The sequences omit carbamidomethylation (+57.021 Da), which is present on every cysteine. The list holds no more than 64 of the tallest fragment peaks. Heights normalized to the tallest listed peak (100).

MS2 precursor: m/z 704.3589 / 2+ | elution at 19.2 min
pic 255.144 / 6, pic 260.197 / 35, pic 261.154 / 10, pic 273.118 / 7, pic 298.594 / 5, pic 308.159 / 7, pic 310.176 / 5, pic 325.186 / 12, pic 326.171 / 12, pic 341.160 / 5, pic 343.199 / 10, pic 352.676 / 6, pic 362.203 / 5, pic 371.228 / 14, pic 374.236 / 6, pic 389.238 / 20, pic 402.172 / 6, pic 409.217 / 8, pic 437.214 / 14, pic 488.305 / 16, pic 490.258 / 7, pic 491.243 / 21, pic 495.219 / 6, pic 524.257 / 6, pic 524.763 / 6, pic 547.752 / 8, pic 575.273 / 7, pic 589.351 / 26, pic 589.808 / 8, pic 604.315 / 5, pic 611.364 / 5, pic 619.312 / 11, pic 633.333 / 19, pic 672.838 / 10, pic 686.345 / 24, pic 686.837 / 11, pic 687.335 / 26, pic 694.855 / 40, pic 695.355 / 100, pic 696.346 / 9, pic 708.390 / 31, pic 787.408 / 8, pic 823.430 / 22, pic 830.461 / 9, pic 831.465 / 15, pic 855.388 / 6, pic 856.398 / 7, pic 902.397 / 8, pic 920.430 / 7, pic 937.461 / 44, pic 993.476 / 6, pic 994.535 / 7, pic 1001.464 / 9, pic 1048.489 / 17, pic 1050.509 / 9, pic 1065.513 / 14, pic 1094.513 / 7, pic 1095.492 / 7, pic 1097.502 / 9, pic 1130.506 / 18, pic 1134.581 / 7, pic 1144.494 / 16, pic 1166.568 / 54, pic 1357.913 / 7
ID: QLTQNDGYVEIK (prob. 99%)
Modifications: none; Theoretical neutral mass: 1406.7042 Da; Mass error: -0.6 ppm; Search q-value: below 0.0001; Source protein: Threonine--tRNA ligase (thrS, Q1D6E3); Protein positions: 288-299; Taxon: Myxococcus xanthus
Peaks accounted for:
  260.197 y2+
  325.186 b3-H2O+
  326.171 b3-NH3+
  343.199 b3+
  371.228 y3-H2O+
  389.238 y3+
  488.305 y4+
  524.257 y9-H2O++
  524.763 y9-H2O++ 13C
  575.273 y10-NH3++
  695.355 precursor-H2O++
  708.390 y6+
  823.430 y7+
  902.397 b8-H2O+
  920.430 y8-NH3+
  937.461 y8+
  1001.464 b9-H2O+
  1048.489 y9-NH3+
  1065.513 y9+
  1130.506 b10-H2O+
  1166.568 y10+

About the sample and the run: Species of origin: Myxococcus xanthus DK 1622. Conditions of this sample: strain: DK1622 background; material: cells. The protease here was trypsin. Instrument = Orbitrap Exploris 480; fragmentation = HCD.